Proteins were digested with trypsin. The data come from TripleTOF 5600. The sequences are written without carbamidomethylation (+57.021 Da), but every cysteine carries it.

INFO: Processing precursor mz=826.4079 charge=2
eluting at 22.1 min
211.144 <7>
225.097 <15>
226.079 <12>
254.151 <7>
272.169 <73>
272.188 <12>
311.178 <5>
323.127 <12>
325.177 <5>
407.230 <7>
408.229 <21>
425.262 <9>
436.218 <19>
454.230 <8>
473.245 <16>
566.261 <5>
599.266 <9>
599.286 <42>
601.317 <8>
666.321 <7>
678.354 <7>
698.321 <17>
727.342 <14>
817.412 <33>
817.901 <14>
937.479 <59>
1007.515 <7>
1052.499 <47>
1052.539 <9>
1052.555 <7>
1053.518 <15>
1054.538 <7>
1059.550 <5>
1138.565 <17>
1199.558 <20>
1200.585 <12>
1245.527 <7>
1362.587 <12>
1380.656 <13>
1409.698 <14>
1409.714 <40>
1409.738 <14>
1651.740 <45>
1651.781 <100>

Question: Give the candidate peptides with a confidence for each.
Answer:
1. QNPIFDPLQPDDPR [0.99]

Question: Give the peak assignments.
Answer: int PI 211.144; b2-H2O 225.097; b2-NH3 226.079; y2 272.169; b4-NH3 436.218; int DPLQ 454.230; y5 599.286; b6-NH3 698.321; y6 727.342; p-H2O 2+ 817.412; p-NH3 2+ 817.901; y8 937.479; y9 1052.499; b9 1053.518; y10 1199.558; b12 1380.656; y12 1409.698

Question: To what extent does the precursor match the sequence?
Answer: The m/z should be 826.4074 in theory, so the error is +0.6 ppm.

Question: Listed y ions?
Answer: y2, y5, y6, y8, y9, y10 and y12.

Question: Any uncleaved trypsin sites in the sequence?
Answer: No, none.